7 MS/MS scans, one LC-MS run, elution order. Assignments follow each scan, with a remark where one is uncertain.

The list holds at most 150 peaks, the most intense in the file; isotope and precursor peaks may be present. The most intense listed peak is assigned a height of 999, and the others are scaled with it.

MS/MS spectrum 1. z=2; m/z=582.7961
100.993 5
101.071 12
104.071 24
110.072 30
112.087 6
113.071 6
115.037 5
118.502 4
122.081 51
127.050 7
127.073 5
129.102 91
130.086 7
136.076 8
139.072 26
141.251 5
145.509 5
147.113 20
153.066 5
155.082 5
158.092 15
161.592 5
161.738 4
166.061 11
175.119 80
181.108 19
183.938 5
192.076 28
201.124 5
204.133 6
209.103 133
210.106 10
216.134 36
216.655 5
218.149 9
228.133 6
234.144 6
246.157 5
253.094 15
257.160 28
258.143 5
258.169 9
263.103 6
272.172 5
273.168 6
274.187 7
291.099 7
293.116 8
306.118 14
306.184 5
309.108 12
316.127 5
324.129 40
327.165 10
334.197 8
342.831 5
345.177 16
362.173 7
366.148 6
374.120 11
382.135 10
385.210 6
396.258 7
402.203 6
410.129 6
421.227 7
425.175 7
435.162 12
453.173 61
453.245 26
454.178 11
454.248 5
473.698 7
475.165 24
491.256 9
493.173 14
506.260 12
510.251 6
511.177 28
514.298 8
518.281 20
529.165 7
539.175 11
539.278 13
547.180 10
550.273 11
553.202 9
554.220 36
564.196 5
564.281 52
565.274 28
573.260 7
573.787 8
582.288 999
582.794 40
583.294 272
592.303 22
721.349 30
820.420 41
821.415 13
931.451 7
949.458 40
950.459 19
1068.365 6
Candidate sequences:
1. SKEVETGSTAR	99%
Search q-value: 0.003
Peak assignments: [(112.087, "immonium R-NH3"), (158.092, "y1-NH3"), (175.119, "y1"), (216.134, "b2"), (246.157, "y2"), (327.165, "b3-H2O"), (345.177, "b3"), (402.203, "y8-NH3^2"), (491.256, "y5"), (539.278, "y10^2"), (573.787, "prec-H2O^2"), (582.794, "prec^2"), (592.303, "y6"), (721.349, "y7"), (820.420, "y8"), (931.451, "y9-H2O"), (949.458, "y9"), (950.459, "y9 isotope")]

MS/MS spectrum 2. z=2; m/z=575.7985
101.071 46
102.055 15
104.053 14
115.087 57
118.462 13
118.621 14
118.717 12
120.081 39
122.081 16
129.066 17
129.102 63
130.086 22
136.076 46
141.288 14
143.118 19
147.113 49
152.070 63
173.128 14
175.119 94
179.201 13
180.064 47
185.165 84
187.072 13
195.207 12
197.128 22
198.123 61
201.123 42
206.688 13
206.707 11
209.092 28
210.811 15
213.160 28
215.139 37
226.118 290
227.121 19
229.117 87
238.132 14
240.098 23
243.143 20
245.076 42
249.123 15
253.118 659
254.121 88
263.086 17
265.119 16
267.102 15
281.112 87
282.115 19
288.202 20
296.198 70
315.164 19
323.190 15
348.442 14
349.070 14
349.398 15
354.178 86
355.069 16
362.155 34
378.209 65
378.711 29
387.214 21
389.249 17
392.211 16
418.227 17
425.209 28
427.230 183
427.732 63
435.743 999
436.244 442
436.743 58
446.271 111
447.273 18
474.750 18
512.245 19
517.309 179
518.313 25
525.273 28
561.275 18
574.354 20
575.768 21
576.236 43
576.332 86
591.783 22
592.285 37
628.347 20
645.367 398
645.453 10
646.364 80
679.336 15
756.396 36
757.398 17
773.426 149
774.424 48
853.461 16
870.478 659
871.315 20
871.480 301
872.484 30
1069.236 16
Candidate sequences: unknown

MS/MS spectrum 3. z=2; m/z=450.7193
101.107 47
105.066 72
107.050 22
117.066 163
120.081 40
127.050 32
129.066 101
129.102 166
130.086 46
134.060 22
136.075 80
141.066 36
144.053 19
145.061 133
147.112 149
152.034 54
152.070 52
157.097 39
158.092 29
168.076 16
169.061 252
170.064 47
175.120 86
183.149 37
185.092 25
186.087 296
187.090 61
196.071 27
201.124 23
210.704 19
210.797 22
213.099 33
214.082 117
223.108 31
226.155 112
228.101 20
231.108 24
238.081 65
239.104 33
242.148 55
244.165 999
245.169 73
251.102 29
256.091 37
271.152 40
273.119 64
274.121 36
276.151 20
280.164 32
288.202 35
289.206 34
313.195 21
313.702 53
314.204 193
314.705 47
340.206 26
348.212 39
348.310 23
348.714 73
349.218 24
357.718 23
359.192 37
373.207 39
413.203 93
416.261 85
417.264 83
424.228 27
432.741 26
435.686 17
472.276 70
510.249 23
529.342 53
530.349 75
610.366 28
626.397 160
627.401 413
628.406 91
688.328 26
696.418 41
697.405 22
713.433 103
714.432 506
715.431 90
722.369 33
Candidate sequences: unassigned
Part of the spectrum fits: GQSPLQIR, 2+, precursor 449.76. Ions: y1 175.120, b2 186.087, b3 273.119, y2 288.202, y3 416.261, y4 529.342, y5 626.397, y6 713.433

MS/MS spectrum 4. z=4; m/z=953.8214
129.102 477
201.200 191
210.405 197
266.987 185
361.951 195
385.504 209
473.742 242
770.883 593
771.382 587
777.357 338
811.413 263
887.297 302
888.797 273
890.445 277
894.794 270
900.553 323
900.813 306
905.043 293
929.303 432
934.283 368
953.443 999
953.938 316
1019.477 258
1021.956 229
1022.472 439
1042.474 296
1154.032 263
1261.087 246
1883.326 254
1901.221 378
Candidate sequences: unknown

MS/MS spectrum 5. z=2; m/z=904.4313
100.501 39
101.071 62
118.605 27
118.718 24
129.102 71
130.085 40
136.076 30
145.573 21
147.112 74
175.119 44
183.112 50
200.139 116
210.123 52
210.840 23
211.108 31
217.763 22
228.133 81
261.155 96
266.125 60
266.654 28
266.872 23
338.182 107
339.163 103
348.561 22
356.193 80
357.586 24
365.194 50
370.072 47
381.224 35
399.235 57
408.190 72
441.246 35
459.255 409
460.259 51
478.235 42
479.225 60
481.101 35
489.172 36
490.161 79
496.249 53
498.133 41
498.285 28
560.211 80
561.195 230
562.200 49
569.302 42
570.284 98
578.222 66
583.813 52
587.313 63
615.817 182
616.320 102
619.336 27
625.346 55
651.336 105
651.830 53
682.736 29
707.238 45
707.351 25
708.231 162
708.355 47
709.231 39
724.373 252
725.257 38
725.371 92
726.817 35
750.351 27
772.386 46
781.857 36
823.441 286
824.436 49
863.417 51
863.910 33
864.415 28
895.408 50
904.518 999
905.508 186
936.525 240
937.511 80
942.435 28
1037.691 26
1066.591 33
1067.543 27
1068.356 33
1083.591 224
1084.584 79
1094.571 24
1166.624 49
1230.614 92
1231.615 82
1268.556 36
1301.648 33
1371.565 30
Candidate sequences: not identified

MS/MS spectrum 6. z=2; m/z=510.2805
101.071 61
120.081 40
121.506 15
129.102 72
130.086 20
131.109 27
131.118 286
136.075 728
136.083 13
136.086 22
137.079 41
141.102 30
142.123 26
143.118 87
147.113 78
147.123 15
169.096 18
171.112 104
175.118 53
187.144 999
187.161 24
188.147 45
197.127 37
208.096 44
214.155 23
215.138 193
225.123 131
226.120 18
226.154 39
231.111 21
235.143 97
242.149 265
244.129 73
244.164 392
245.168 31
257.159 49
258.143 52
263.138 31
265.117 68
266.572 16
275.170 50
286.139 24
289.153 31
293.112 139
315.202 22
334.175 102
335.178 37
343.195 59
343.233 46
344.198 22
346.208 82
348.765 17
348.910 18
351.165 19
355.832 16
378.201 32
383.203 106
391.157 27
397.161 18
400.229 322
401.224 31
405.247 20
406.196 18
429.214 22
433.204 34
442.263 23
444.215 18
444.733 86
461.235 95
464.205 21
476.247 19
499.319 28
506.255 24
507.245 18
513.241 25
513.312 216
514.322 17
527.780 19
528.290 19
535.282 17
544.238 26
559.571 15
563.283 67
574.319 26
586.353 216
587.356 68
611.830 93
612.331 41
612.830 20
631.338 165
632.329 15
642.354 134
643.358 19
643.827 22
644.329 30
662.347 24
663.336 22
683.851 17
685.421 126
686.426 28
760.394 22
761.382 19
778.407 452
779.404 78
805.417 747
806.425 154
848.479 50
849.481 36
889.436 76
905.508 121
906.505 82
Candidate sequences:
1. LQFGIDAQK	99%
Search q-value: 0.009
Peak assignments: [(101.071, "immonium Q"), (120.081, "immonium F"), (129.102, "y1-H2O"), (130.086, "y1-NH3"), (147.113, "y1"), (214.155, "a2"), (225.123, "b2-NH3"), (242.149, "b2"), (257.159, "y2-H2O"), (258.143, "y2-NH3"), (275.170, "y2"), (346.208, "y3"), (429.214, "b4-NH3"), (444.733, "y8-H2O^2"), (461.235, "y4"), (574.319, "y5"), (631.338, "y6"), (760.394, "y7-H2O"), (761.382, "y7-NH3"), (778.407, "y7"), (779.404, "y7 isotope"), (889.436, "y8-NH3")]
Apparently also in the isolation window: LGYVSGVVPK, 2+, precursor 509.80. Ions: b2 171.112, y2 244.164, b3 334.175, y3 343.233, y5 499.319, y6 586.353, y7 685.421, y8 848.479, y9 905.508

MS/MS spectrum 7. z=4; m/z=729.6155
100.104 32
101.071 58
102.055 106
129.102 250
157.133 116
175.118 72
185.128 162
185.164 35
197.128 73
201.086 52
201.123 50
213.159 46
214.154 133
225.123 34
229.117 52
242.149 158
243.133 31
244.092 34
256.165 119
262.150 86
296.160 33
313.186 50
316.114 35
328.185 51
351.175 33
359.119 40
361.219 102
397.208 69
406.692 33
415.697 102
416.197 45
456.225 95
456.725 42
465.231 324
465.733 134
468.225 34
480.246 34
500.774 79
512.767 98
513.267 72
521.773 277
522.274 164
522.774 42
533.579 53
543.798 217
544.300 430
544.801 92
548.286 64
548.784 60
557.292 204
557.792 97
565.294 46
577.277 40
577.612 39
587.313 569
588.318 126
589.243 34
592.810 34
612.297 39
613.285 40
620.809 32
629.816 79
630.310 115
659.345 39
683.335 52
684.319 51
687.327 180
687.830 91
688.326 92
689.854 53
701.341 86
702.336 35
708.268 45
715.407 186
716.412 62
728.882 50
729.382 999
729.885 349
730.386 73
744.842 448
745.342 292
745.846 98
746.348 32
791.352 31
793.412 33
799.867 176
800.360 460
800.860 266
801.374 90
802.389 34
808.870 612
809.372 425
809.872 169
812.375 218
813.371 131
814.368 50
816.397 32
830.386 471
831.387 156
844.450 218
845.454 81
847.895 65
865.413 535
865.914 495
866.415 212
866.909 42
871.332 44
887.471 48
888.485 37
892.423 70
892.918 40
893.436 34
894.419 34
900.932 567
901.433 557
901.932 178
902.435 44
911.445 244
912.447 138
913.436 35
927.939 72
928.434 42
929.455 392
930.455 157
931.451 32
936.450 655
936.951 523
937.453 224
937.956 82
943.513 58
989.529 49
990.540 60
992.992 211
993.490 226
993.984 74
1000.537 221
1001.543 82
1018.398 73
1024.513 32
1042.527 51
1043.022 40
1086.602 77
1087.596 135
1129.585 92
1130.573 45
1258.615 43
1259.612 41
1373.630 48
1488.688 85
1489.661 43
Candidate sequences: no reliable match

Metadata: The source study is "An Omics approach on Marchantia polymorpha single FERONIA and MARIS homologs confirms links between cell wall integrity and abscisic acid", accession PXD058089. Sampled organism(s): Marchantia polymorpha. Conditions of this sample: run type: fraction series; material: thallus with rhizoids; pooled conditions: Tak-1, Tak-2, Mpfer-1, Mpmri-1; extract: strong cation exchange fractionation; fraction: SCX fraction 6. Protein digestion was performed with trypsin. MS2 spectra: HCD, acquired on Q Exactive Plus.